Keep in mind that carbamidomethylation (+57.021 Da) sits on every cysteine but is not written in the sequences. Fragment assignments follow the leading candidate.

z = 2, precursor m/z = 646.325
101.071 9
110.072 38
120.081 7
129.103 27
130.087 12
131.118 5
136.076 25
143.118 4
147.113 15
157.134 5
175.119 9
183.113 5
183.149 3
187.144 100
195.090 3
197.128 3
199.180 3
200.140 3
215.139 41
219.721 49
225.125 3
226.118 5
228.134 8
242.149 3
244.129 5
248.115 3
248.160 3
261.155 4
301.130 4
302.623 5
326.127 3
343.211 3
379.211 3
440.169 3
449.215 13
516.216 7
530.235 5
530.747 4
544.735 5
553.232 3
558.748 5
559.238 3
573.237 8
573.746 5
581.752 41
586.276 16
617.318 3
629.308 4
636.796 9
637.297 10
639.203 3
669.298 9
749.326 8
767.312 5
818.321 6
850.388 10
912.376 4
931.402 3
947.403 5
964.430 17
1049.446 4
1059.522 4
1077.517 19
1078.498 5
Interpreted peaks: 110.072 = immonium H | 129.103 = y1-H2O | 130.087 = y1-NH3 | 136.076 = immonium Y | 147.113 = y1 | 187.144 = a2 | 197.128 = b2-H2O | 200.140 = LN-CO internal | 215.139 = b2 | 228.134 = LN internal | 244.129 = y2-NH3 | 261.155 = y2 | 301.130 = YH internal | 326.127 = HGM internal | 440.169 = HGMN internal | 449.215 = y4 | 516.216 = NTYH internal | 530.747 = y9-NH3²⁺ | 586.276 = y5 | 850.388 = y7 | 947.403 = y8-NH3 | 964.430 = y8 | 1077.517 = y9
Suggested sequence: TLLNTYHGMNK
ID confidence: almost certain
Monoisotopic mass: 1290.6391 Da
Bond coverage: 7 of 10
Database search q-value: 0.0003
Organism: Plasmodium falciparum
Measured neutral mass: 1290.635 Da

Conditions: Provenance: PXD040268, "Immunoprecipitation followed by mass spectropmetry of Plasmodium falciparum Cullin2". Source species: Plasmodium falciparum 3D7. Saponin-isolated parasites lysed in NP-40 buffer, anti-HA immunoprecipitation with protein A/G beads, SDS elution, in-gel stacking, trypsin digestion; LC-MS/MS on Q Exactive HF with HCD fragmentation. The sample: material: asexual blood-stage parasites (saponin-isolated); genotype: PfCullin-2-cDDHA knock-in (HA-tagged); treatment: bait PfCullin-2-HA; extract: anti-HA immunoprecipitate. Digestion protease: trypsin. MS/MS on Q Exactive HF, fragmentation by HCD.